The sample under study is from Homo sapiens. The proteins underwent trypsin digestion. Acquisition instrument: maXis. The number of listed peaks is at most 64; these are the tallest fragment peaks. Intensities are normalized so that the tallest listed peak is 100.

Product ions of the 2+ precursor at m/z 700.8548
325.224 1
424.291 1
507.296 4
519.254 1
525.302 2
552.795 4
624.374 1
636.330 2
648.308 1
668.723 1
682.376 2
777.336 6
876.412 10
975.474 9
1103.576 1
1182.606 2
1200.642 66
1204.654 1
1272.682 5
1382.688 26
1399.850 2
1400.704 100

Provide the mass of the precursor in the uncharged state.
1399.695 Da, the result of (m/z minus 1.00728) times 2.

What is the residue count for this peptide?
Its length is 12 residues.

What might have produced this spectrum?
1. EAPKVVEEQESR (99%)

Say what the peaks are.
1400.704	p
1200.642	y(10)
876.412	y(7)
975.474	y(8)
777.336	y(6)
507.296	b(5)-H2O
682.376	int PKVVEE
525.302	b(5)
1182.606	y(10)-H2O
636.330	y(11)^2
1103.576	y(9)
624.374	b(6)
325.224	int PKV
519.254	y(4)
424.291	int PKVV

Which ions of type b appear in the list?
b5 and b6.

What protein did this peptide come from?
Complement C4-A (C4A, P0C0L4), residues 1454 to 1465 (shared; other genes: 1).

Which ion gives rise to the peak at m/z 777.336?
The peak at m/z 777.336 is the ion y(6), which here means the last 6 residues (EEQESR), charge 1+.

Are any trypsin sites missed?
1 (after K4).